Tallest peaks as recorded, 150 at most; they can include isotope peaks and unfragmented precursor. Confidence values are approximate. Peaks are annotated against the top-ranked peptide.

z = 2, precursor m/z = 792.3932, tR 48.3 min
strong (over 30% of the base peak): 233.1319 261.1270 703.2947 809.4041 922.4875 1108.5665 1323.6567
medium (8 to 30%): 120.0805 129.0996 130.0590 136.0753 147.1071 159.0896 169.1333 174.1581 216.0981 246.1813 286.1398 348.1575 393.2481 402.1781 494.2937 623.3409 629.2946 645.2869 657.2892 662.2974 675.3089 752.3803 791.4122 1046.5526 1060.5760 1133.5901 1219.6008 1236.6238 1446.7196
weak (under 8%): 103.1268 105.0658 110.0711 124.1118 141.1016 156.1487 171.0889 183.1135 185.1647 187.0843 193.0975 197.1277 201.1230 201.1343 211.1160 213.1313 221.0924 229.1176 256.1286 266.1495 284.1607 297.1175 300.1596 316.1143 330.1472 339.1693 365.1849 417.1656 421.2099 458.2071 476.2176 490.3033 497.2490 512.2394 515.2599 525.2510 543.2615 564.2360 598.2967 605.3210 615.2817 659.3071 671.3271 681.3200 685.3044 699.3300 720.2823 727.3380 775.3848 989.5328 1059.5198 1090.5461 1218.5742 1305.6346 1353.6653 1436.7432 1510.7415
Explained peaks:
ion	m/z
y2 +VK	246.1813
y3 +F	393.2481
y4 +T	494.2937
y5 +E	623.3409
y6 +E	752.3803
y7 +G	809.4041
y8 +L	922.4875
y9 +W	1108.5665
y10 +Q	1236.6238
y11 +S	1323.6567
y12 +I	1436.7432
b2 +M(+15.99)I	261.1270
b3 +S	348.1575
b4 +Q	476.2176
b5 +W	662.2974
b6 +L	775.3848
y10-NH3	1219.6008
b2-CH4SO	197.1277
b3-CH4SO	284.1607
b3-H2O	330.1472
b4-H2O	458.2071
b5-CH4SO	598.2967
a2	233.1319
internal IS-H2O	183.1135
internal IS	201.1230
internal SQ	216.0981
internal GEE	316.1143
internal SQW	402.1781
internal ISQW	515.2599
F immonium	120.0805
W immonium	159.0896
First choice: M(+15.99)ISQWLGEETFVK
Confidence in the match: secure
Other contenders: none found
Calculated monoisotopic mass: 1582.7701 Da | Matched intensity: 57% | Bond coverage: 11 of 12 | Neutral mass: 1582.772 Da | Stretches of unproven order: V12-K13

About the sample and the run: Protease: trypsin.